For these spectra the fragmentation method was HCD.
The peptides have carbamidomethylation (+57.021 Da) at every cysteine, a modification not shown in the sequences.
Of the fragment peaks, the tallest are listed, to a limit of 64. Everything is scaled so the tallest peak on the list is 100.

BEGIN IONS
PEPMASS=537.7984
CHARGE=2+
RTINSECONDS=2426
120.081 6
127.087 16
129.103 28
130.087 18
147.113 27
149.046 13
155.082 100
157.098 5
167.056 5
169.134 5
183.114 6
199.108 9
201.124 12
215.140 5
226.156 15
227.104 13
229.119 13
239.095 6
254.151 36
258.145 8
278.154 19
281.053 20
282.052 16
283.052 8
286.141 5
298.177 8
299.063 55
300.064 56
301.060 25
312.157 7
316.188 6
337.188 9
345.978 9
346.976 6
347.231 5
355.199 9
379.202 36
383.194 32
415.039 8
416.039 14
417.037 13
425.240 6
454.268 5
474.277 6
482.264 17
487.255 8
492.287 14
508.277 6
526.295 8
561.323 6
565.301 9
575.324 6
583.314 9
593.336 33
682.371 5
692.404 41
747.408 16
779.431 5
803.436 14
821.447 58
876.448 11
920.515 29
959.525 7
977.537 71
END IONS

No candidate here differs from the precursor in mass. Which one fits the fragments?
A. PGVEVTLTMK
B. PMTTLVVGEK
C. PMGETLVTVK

Answer: A (PGVEVTLTMK). Count the b and y ions that match: 14 for A, 2 for B and 3 for C.

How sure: confident, 99%
Labelled peaks: b2 155.082, y9 977.537, y7 821.447, y6 692.404, y3 379.202, b3 254.151, y5 593.336, b4 383.194, y8 920.515, y1-H2O 129.103, y1 147.113, y2 278.154, y1-NH3 130.087, b5 482.264, a2 127.087, a3 226.156, y7-H2O 803.436, y4 492.287, int VE 229.119, int VT 201.124, a4 355.199, b6 583.314, b6-H2O 565.301, int TLT-H2O 298.177, y9-H2O 959.525, int TLT 316.188, int VT-H2O 183.114, y5-H2O 575.324, y4-H2O 474.277, b8-H2O 779.431, int TL 215.140, a5 454.268, int GVE 286.141, int GV 157.098